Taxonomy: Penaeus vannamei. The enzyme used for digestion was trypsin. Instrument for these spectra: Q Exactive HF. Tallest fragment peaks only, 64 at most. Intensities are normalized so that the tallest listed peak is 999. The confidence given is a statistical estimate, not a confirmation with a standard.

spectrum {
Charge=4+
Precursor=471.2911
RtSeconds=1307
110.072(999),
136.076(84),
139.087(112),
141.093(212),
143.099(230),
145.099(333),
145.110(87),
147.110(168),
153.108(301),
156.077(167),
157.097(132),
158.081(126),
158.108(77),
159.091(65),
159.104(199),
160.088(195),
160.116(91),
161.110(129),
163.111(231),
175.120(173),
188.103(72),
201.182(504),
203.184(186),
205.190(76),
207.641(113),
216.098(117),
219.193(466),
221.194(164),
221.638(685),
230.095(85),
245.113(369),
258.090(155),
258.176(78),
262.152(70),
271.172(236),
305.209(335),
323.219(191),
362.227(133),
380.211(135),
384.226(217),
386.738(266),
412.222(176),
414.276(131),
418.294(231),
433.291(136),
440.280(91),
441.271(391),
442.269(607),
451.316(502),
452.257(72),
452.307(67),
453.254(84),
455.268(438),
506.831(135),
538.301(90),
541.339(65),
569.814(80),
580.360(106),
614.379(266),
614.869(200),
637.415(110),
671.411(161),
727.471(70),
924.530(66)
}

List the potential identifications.
[iTRAQ8plex]-HVLTDK[iTRAQ8plex]EK[iTRAQ8plex]
ID confidence: 99%
Also possible: nothing close

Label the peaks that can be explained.
451.316 y1; 580.360 y2; 506.831 y3^2; 614.869 y5^2; 671.411 y6^2; 442.269 b1; 221.638 b1^2; 541.339 b2; 271.172 b2^2; 414.276 a1; 110.072 Imm-H; 305.209 cleaved tag

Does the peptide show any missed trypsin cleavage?
The peptide has 1, after K6.

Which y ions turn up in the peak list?
y1, y2, y3, y5 and y6.

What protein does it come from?
pyridoxal 5'-phosphate synthase (C7M84_014946, A0A3R7PCX9), residues 172 to 179.

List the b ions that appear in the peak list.
b1 and b2.